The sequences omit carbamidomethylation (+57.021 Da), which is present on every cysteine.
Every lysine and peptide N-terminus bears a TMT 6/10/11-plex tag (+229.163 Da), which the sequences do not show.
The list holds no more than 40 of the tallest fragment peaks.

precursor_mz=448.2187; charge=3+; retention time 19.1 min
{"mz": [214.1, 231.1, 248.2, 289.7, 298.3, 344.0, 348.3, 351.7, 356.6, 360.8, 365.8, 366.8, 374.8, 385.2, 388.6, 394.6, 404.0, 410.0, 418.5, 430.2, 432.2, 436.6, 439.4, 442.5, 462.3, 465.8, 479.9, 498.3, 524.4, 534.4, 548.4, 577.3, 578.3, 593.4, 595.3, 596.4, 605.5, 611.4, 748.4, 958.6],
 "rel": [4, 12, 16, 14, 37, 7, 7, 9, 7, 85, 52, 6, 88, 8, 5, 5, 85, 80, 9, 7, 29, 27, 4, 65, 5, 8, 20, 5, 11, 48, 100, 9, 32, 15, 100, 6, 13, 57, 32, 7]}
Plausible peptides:
1. MYSHPLHND 99%
Modifications: only the fixed ones
Theoretical neutral mass: 1341.6339 Da
Mass error: +0.3 ppm
Backbone bonds with an ion: 7 of 8
Species: Homo sapiens
Neutral mass: 1341.634 Da
Order taken from the database: M1-Y2
Peak assignments: 248.2: y2 +ND, 385.2: y3 +H, 498.3: y4 +L, 595.3: y5 +P, 298.3: y5++, 410.0: y7++ +SH, 524.4: b2 +MY, 611.4: b3 +S, 748.4: b4 +H, 374.8: b4++, 958.6: b6 +PL, 479.9: b6++, 548.4: b7++ +H, 605.5: b8++ +N, 404.0: b8+++, 231.1: y2-NH3, 577.3: y5-H2O, 593.4: b3-H2O, 365.8: b4-H2O++ or b7+++, 442.5: parent-H2O+++

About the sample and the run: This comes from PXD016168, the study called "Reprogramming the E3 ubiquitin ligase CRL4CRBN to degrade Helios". The material is from Homo sapiens. The sample: run type: fraction series; strain: Jurkat; material: cells; health: T-cell acute lymphoblastic leukemia cell line; time: 4 hours; tmt channels: vehicle (DMSO) x3, ALV1 1 µM, ALV2 1 µM; fraction: 12. The proteins underwent trypsin digestion. Measured on Orbitrap Fusion Lumos (CID). The fragment scans are low resolution (about ±0.5 m/z).